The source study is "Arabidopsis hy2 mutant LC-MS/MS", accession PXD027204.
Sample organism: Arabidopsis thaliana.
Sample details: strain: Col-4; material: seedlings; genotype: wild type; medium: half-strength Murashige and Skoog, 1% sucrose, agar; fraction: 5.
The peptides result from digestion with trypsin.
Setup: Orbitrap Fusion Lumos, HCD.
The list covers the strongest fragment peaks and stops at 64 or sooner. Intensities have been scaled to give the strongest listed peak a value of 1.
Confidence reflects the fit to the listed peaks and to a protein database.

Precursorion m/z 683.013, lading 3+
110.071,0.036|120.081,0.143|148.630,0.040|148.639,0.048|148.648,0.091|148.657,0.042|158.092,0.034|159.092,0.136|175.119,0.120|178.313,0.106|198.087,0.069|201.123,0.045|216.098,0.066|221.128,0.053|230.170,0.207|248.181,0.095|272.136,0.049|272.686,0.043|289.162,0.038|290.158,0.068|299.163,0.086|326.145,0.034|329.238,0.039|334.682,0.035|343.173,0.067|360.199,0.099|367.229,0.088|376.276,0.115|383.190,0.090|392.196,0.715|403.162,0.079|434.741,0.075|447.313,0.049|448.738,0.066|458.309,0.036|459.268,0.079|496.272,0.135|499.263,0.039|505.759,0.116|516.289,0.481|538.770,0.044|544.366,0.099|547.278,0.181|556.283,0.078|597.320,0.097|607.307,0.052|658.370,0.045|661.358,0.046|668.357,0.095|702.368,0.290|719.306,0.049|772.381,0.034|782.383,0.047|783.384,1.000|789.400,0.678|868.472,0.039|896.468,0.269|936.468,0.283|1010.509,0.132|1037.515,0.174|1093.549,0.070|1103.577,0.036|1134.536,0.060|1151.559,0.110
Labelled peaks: {"175.12": "y1 +R", "289.16": "y2 +N", "360.20": "y3 +A", "459.27": "y4 +V", "516.29": "y5 +G", "702.37": "y6 +W", "789.40": "y7 +S", "936.47": "y8 +F", "1037.52": "y9 +T", "1151.56": "y10 +N", "367.23": "b1 +[TMT6plex]-H", "496.27": "b2 +E", "597.32": "b3 +T", "299.16": "b3^2+", "668.36": "b4 +A", "334.68": "b4^2+", "783.38": "b5 +D", "392.20": "b5^2+", "896.47": "b6 +I", "448.74": "b6^2+", "1010.51": "b7 +N", "505.76": "b7^2+", "556.28": "b8^2+ +T", "158.09": "y1-NH3", "272.14": "y2-NH3", "343.17": "y3-NH3", "499.26": "y5-NH3", "772.38": "y7-NH3", "1134.54": "y10-NH3", "290.16": "b3-H2O^2+", "383.19": "b5-H2O^2+", "1093.55": "b8-H2O", "547.28": "b8-H2O^2+", "868.47": "a6", "198.09": "int. NT-H2O", "216.10": "int. NT", "110.07": "H immonium", "120.08": "F immonium", "159.09": "W immonium", "230.17": "whole tag"}
Call: [TMT6plex]-HETADINTFSWGVANR (very strong, 99%)
Calculated mass: 2046.0122 Da
Intensity explained: 83%
Bond coverage: 15 of 15
Taxon: Arabidopsis thaliana
Observed mass: 2046.017 Da
Order taken from the database: none